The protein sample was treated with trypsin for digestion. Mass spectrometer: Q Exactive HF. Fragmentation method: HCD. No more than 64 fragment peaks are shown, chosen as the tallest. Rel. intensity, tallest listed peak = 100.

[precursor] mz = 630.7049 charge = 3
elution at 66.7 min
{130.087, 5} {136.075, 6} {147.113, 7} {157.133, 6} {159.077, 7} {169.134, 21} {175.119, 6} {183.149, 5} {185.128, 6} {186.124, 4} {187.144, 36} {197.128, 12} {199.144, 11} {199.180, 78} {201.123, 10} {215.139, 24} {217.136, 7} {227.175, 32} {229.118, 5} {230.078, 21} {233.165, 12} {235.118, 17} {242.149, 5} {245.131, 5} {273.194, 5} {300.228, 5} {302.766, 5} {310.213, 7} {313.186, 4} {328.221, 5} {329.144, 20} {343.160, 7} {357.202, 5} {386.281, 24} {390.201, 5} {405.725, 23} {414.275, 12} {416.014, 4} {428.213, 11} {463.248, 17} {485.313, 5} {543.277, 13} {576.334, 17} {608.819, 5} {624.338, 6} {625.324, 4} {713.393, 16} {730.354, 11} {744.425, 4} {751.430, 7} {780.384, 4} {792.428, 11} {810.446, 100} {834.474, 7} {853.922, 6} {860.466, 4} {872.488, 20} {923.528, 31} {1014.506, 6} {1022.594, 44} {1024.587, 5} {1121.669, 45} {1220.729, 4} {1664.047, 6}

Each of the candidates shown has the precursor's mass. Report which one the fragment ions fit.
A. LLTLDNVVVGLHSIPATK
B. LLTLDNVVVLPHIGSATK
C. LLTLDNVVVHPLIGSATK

The peptide is LLTLDNVVVLPHIGSATK (B). Count of matched b and y ions: 9 for A, 13 for B and 10 for C.

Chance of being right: 99%
What each peak is: {"y8+": 810.446, "a2+": 199.180, "y11+": 1121.669, "y10+": 1022.594, "int LT-CO": 187.144, "b2+": 227.175, "y9+": 923.528, "int LT": 215.139, "y8++": 405.725, "int DN": 230.078, "int DNV": 329.144, "int PH": 235.118, "y6+": 576.334, "y5+": 463.248, "y7+": 713.393, "int LT-H2O": 197.128, "y8-H2O+": 792.428, "int DNVV": 428.213, "int VV": 199.144, "int LD-CO": 201.123, "b3-H2O+": 310.213, "b7-H2O+": 751.430, "int LDN": 343.160, "int SA": 159.077, "y1+": 147.113, "b3+": 328.221, "int LD": 229.118, "y1-NH3+": 130.087, "a3+": 300.228, "y7++": 357.202, "y12+": 1220.729, "int NVV": 313.186}